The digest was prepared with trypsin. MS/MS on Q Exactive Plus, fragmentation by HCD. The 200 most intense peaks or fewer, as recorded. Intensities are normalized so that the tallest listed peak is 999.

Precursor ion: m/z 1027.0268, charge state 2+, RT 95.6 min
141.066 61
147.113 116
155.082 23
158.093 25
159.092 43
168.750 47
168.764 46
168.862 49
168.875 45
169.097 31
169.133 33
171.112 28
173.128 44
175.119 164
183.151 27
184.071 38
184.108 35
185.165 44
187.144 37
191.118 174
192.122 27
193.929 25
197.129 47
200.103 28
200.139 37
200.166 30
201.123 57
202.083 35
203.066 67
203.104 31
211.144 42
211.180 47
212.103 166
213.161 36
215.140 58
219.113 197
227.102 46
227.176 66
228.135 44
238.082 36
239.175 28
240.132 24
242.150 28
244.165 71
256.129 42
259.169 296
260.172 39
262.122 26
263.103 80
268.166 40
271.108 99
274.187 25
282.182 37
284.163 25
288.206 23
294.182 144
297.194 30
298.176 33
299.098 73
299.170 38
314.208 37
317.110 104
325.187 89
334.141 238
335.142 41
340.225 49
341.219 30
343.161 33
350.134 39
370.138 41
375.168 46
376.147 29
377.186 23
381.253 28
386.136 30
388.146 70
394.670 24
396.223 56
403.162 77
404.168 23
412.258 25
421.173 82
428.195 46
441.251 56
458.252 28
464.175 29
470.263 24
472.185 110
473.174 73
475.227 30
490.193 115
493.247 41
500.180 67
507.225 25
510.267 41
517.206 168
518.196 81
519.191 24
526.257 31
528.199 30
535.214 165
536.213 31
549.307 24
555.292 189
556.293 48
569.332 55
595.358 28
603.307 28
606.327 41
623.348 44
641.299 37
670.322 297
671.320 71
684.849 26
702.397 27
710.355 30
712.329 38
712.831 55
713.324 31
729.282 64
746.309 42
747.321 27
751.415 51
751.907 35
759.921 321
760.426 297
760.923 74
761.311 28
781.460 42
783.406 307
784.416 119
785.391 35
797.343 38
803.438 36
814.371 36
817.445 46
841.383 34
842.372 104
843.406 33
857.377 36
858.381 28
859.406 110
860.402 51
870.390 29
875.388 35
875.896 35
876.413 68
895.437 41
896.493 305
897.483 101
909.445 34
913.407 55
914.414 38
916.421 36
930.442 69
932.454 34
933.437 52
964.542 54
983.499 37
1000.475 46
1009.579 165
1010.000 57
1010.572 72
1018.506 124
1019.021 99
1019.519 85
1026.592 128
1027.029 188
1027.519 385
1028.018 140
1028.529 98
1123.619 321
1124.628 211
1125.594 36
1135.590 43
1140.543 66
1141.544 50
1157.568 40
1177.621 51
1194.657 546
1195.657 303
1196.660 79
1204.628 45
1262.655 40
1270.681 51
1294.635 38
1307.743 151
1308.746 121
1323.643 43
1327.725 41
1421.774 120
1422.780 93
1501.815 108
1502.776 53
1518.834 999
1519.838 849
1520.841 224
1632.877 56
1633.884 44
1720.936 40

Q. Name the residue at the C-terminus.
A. That is lysine (K).

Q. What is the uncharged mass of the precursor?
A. Applying (m/z − 1.00728) × 2 yields 2052.039 Da.

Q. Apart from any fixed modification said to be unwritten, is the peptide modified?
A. No, none to report.

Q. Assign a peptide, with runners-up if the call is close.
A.
* AFDSNPNLANLLLDNFFK (0.99)

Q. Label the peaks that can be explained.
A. {"147.113": "y1", "184.071": "internal SN-H2O", "184.108": "internal NP-CO", "191.118": "a2", "192.122": "a2 iso1", "200.139": "internal NL-CO", "202.083": "internal SN", "203.066": "internal DS", "212.103": "internal NP", "219.113": "b2", "227.176": "internal LL", "228.135": "internal NL", "263.103": "internal FD", "294.182": "y2", "299.098": "internal DSN-H2O", "299.170": "internal NLA", "317.110": "internal DSN", "325.187": "internal PNL", "334.141": "b3", "335.142": "b3 iso1", "341.219": "internal NLL", "343.161": "internal LDN", "350.134": "internal FDS", "396.223": "internal PNLA", "403.162": "b4-H2O", "404.168": "b4-H2O iso1", "412.258": "internal LANL", "421.173": "b4", "441.251": "y3", "464.175": "internal FDSN", "507.225": "a5", "510.267": "internal PNLAN", "517.206": "b5-H2O", "518.196": "b5-NH3", "535.214": "b5", "536.213": "b5 iso1", "555.292": "y4", "556.293": "y4 iso1", "670.322": "y5", "671.320": "y5 iso1", "702.397": "y12-H2O^2", "729.282": "b7-NH3", "746.309": "b7", "751.415": "y13-NH3^2", "759.921": "y13^2", "760.426": "y13^2 iso1", "760.923": "y13^2 iso2", "783.406": "y6", "784.416": "y6 iso1", "841.383": "b8-H2O", "842.372": "b8-NH3", "859.406": "b8", "860.402": "b8 iso1", "896.493": "y7", "913.407": "b9-NH3", "914.414": "b9-NH3 iso1", "930.442": "b9", "1009.579": "y8", "1018.506": "precursor-NH3^2", "1027.029": "precursor^2", "1123.619": "y9", "1124.628": "y9 iso1", "1140.543": "b11-NH3", "1141.544": "b11-NH3 iso1", "1157.568": "b11", "1177.621": "y10-NH3", "1194.657": "y10", "1195.657": "y10 iso1", "1196.660": "y10 iso2", "1307.743": "y11", "1308.746": "y11 iso1", "1421.774": "y12", "1422.780": "y12 iso1", "1501.815": "y13-NH3", "1518.834": "y13", "1519.838": "y13 iso1", "1520.841": "y13 iso2", "1632.877": "y14", "1633.884": "y14 iso1"}

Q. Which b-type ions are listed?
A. b2, b3, b4, b5, b7, b8, b9 and b11.

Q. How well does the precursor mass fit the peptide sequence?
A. The calculated m/z is 1027.0231, so the error is +3.6 ppm.

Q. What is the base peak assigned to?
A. At m/z 1518.834: y13, corresponding to the last 13 residues (PNLANLLLDNFFK), charge 1+.

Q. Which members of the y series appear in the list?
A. y1, y2, y3, y4, y5, y6, y7, y8, y9, y10, y11, y12, y13 and y14.